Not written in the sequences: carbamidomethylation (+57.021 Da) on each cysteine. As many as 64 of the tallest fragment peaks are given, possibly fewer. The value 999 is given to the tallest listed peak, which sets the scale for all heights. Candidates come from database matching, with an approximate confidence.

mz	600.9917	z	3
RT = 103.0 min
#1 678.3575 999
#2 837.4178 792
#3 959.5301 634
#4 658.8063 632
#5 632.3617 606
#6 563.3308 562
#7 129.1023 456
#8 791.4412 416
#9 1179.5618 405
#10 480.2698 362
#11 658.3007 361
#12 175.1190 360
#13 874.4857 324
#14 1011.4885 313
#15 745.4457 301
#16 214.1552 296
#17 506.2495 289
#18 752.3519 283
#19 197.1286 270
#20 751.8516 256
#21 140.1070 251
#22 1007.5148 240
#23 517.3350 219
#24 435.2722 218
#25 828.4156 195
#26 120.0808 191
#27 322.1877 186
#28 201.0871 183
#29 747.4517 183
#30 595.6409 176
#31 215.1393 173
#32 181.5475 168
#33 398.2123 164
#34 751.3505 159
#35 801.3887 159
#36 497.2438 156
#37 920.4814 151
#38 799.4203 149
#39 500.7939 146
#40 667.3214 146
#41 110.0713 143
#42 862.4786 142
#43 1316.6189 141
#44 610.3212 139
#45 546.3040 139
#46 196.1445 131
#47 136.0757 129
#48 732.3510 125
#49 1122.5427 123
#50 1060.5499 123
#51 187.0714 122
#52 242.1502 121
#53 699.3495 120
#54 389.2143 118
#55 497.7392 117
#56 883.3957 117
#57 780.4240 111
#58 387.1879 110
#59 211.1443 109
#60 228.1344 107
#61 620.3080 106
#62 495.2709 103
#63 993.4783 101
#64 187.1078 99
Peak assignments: y(1)-H2O 129.1023, a(2) 215.1393, y(4) 517.3350, b(5)-H2O 610.3212, y(5) 632.3617, y(6) 745.4457, b(7)-H2O 780.4240, y(7) 874.4857, y(9) 1060.5499
First choice: ELKEQLGEEIDSK[Propionyl]VK
Conf.: 0.35
Could also be: another sequence or form, probability 0.65

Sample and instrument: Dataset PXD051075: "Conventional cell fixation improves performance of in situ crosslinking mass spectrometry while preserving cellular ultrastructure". The study's record names Escherichia coli and Homo sapiens. Sample details: strain: A549; material: cells; treatment: no fixation; dose: 1 mM labeling reagent; time: 30 min labeling; medium: Ham's F-12K with 10% FBS. The proteins were cleaved with trypsin. Spectra from Orbitrap Eclipse, fragmentation method HCD.